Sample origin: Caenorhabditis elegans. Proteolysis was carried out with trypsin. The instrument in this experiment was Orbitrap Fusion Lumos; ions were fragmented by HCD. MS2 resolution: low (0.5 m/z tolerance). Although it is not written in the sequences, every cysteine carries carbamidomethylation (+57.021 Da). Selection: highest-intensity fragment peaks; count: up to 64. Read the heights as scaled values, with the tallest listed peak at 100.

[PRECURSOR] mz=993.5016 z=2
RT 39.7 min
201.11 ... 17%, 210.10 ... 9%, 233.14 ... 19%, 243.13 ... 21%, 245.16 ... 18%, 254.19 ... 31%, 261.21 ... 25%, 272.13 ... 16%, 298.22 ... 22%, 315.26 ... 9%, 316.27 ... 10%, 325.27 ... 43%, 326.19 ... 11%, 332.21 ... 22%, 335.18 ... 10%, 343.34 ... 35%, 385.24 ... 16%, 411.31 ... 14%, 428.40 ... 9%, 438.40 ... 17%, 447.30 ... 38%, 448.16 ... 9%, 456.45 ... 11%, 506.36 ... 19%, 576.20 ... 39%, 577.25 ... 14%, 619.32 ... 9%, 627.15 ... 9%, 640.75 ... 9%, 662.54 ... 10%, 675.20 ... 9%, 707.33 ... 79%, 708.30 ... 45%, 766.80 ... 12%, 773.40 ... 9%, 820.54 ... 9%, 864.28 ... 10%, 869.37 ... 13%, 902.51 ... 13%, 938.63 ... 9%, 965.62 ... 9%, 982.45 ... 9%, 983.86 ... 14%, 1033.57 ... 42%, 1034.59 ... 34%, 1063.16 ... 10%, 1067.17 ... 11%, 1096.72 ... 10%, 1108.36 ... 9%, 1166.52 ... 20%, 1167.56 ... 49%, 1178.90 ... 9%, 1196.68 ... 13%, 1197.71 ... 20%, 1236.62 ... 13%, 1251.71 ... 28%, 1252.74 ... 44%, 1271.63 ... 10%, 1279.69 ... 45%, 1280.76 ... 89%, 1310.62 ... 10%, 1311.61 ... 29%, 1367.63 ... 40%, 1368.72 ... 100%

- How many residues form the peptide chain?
  The peptide is 18 residues long.

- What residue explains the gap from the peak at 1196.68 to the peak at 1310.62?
  Delta = 113.94; match: asparagine (N) (residue mass 114.04).

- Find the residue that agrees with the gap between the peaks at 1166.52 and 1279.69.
  The residue mass of leucine or isoleucine (L/I) is 113.08, which matches the gap of 113.17.

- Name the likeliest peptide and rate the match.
  LAISAYGNYGRIPYADEL (99%)

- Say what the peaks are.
  243.13 [y2-18], 261.21 [y2], 298.22 [b3], 385.24 [b4], 447.30 [y4], 448.16 [y4 13C], 619.32 [b6], 707.33 [y6], 708.30 [y6 13C], 773.40 [b8-17], 820.54 [y7], 1033.57 [y9], 1034.59 [y9 13C], 1166.52 [b11], 1196.68 [y10], 1251.71 [a12], 1279.69 [b12], 1310.62 [y11], 1367.63 [y12]

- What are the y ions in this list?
  y2, y4, y6, y7, y9, y10, y11 and y12.